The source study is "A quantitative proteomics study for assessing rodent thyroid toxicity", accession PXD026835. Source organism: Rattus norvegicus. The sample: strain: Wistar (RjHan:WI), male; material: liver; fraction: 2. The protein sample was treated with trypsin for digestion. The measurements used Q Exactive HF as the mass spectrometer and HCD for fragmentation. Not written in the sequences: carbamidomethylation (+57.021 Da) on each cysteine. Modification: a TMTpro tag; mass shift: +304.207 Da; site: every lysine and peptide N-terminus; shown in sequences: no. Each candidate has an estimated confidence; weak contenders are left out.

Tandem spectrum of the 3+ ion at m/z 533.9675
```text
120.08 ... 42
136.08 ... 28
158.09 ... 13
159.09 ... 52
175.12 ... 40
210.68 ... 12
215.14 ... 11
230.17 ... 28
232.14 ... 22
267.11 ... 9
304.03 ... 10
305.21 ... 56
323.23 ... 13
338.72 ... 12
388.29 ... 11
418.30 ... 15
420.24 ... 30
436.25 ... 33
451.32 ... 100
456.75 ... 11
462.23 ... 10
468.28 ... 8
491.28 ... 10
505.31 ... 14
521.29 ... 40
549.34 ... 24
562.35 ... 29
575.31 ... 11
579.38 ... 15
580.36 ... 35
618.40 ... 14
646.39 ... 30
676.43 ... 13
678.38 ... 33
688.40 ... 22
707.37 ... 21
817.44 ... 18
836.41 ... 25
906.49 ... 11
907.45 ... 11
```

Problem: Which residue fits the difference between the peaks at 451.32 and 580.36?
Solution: A difference of 129.04 is observed; it matches glutamate (E), residue mass 129.04.

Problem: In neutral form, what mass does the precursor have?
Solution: 1598.881 Da, from (m/z − 1.00728) × 3.

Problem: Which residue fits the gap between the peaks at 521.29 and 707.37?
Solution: Difference 186.08, in line with tryptophan (W) (residue mass 186.08).

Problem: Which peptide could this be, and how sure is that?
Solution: DTWEALEK, probability 99%

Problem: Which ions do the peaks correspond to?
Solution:
- 159.09: immonium W
- 305.21: intact tag
- 420.24: b1
- 451.32: y1
- 521.29: b2
- 562.35: y2-H2O
- 580.36: y2
- 707.37: b3
- 836.41: b4
- 907.45: b5